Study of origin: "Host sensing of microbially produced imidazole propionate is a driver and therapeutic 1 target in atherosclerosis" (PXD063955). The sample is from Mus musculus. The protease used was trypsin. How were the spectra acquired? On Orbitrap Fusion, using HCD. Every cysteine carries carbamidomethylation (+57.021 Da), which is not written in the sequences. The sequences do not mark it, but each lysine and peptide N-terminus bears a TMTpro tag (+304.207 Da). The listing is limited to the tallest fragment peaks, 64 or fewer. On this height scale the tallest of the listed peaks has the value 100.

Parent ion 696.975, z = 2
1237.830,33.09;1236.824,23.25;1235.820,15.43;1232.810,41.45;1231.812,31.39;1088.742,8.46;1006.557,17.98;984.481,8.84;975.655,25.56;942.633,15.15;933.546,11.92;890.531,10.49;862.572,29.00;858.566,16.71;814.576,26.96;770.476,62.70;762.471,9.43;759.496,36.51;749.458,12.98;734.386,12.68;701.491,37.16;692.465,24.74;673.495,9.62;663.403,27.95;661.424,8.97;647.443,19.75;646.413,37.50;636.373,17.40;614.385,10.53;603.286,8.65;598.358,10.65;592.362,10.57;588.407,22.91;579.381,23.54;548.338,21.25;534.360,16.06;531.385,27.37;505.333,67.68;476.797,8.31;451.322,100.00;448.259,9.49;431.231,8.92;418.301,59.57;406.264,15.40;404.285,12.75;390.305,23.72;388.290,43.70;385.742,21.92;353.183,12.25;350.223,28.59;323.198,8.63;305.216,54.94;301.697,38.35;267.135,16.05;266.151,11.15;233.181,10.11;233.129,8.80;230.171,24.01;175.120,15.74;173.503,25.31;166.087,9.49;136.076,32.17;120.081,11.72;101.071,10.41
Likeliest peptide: LLGLLQK
Probability correct: 98%
Close rivals: n/a
Theoretical neutral mass: 1391.9361 Da
Matched intensity: 33%
Cleavages seen: 6 of 6
Fragment annotation: 451.322 (y1) | 579.381 (y2) | 692.465 (y3) | 862.572 (y5) | 975.655 (y6) | 418.301 (b1) | 531.385 (b2) | 588.407 (b3) | 701.491 (b4) | 814.576 (b5) | 942.633 (b6) | 390.305 (a1) | 673.495 (a4) | 101.071 (immonium Q) | 305.216 (intact tag)